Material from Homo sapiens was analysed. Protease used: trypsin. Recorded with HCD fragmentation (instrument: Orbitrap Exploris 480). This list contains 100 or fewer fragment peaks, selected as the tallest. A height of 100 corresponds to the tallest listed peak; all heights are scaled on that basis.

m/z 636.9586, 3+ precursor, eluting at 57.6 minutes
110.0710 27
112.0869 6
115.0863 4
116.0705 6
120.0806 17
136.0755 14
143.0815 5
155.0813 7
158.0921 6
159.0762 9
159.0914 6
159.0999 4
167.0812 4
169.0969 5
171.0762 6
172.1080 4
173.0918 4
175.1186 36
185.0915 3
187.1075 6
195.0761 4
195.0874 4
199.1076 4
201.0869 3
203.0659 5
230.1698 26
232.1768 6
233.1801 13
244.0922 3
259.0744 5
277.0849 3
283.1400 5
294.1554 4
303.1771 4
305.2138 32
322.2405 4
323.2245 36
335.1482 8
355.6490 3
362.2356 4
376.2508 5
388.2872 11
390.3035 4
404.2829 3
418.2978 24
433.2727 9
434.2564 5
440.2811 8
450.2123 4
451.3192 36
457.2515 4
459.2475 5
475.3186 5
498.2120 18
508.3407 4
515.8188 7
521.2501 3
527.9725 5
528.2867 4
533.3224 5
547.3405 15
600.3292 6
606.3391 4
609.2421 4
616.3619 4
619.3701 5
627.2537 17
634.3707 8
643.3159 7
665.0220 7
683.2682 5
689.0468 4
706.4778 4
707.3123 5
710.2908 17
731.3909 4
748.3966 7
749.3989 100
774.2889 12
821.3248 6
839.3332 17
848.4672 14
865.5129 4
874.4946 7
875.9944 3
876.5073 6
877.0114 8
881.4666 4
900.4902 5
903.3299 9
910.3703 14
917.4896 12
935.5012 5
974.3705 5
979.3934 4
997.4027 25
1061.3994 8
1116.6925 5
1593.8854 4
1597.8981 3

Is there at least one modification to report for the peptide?
Reportable modification: yes; a TMTpro tag on the N-terminus, deamidation on Q8, oxidation on M9 and carbamidomethylation on C12.

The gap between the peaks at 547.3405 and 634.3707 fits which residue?
Peak-to-peak difference 87.0302; matches serine (S), residue mass 87.0320.

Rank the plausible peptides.
- [TMTpro]-LESDVSAQ[Deamidated]M[Oxidation]EYC[Carbamidomethyl]R	confident, 99%

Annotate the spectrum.
  749.3989 b4
  175.1186 y1
  305.2138 tag ion
  997.4027 y8-CH4SO
  418.2978 b1
  498.2120 y3
  839.3332 y6-CH4SO
  710.2908 y5-CH4SO
  627.2537 y4
  547.3405 b2
  910.3703 y7-CH4SO
  848.4672 b5
  136.0755 imm Y
  917.4896 b6-H2O
  774.2889 y5
  903.3299 y6
  634.3707 b3
  1061.3994 y8
  335.1482 y2
  158.0921 y1-NH3
  112.0869 imm R-NH3
  935.5012 b6
  974.3705 y7
  609.2421 y4-H2O
  390.3035 a1
  616.3619 b3-H2O
  731.3909 b4-H2O